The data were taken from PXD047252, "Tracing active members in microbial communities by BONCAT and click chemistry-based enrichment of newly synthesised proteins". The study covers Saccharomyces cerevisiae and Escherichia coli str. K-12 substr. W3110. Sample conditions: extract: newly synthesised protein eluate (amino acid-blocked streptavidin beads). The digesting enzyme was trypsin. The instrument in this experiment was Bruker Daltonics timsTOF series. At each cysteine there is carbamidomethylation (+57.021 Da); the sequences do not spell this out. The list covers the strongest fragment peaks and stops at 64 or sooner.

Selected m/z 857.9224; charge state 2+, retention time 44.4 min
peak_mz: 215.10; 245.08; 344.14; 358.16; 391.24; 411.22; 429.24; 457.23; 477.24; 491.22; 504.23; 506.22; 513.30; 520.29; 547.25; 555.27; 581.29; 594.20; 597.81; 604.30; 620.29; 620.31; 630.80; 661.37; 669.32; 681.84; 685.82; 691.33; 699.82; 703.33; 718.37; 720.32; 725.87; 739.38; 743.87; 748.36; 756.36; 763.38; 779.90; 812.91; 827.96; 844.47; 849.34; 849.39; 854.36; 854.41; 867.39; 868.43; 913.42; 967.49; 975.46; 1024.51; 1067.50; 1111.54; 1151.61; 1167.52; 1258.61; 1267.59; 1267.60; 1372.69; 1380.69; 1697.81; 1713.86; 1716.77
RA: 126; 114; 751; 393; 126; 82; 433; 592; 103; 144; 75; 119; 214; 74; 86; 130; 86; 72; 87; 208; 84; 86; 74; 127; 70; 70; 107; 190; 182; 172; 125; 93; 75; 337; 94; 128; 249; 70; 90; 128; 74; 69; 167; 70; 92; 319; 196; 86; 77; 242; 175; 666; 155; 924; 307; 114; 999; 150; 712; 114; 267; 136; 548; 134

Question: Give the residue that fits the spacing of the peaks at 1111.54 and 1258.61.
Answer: Spacing 147.07 -> phenylalanine (F), residue mass 147.07.

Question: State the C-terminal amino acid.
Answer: K, that is, lysine.

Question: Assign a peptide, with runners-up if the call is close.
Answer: VDEIFSGLDYANFPK (prob. 99%)

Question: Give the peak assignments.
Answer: b2 at 215.10 | int. DE at 245.08 | b3 at 344.14 | int. DEI at 358.16 | y3 at 391.24 | b4 at 457.23 | int. EIFS at 477.24 | b5 at 604.30 | b6 at 691.33 | y6 at 739.38 | b7 at 748.36 | y7 at 854.41 | y8 at 967.49 | y9 at 1024.51 | y10 at 1111.54 | y11 at 1258.61

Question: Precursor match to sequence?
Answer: Since the calculated m/z is 857.9198, the error works out to +3.1 ppm.